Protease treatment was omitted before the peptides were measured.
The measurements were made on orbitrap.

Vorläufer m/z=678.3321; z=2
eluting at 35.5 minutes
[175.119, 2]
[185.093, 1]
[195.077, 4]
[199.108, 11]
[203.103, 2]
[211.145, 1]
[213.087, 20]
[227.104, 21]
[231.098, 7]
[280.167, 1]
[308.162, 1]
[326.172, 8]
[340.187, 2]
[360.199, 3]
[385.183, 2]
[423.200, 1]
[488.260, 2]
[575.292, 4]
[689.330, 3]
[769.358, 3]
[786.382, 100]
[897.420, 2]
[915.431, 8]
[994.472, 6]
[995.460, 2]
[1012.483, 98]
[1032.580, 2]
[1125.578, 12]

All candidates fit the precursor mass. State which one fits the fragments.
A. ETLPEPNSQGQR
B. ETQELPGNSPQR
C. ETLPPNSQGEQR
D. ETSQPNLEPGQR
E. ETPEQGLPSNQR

Candidate A. Count of matched b and y ions: 10 for A, 3 for B, 5 for C, 4 for D and 3 for E.

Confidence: 99%
Fragment matches:
175.119: y_1
360.199: y_3
488.260: y_4
575.292: y_5
689.330: y_6
786.382: y_7
915.431: y_8
1012.483: y_9
1125.578: y_10
231.098: b_2
769.358: y_7-17
385.183: y_7-17^2+
897.420: y_8-18
994.472: y_9-18
995.460: y_9-17
213.087: b_2-18
326.172: b_3-18
203.103: a_2
199.108: internal PE-28
211.145: internal LP
227.104: internal PE
340.187: internal LPE